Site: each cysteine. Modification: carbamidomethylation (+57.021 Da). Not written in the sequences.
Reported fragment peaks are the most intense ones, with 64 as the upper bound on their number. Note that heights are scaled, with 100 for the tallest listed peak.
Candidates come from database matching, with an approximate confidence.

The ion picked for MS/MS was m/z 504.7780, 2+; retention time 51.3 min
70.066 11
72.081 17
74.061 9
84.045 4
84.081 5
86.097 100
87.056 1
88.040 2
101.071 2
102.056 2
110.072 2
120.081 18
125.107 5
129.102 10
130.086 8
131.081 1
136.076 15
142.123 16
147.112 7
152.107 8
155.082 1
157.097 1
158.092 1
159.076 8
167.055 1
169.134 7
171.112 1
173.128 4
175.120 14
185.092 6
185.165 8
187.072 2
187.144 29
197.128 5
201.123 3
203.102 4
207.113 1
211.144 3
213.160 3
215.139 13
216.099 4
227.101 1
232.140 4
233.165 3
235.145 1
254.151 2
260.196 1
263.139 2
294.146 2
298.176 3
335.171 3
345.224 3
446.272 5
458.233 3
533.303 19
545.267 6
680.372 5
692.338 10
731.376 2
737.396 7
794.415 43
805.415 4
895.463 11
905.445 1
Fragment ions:
mz,ion
175.120,y1+
345.224,y3+
446.272,y4+
533.303,y5+
680.372,y6+
737.396,y7+
794.415,y8+
895.463,y9+
215.139,b2+
158.092,y1-NH3+
197.128,b2-H2O+
254.151,b3-H2O+
545.267,b6-H2O+
187.144,a2+
131.081,int TG-CO
159.076,int TG
171.112,int AV
216.099,int TGG
72.081,Imm-V
74.061,Imm-T
86.097,Imm-L/I
120.081,Imm-F
Candidate: LTGGFSTAVR
ID confidence: 99%
Runners-up: nothing close
Modified residues: none | Chemical formula: C44H73N13O14 | Mass error: +1.4 ppm | Explained intensity: 64% | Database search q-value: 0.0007 | Residues the ladder does not order: A8-V9

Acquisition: The sample was digested using trypsin. The mass spectrometer was Q Exactive HF.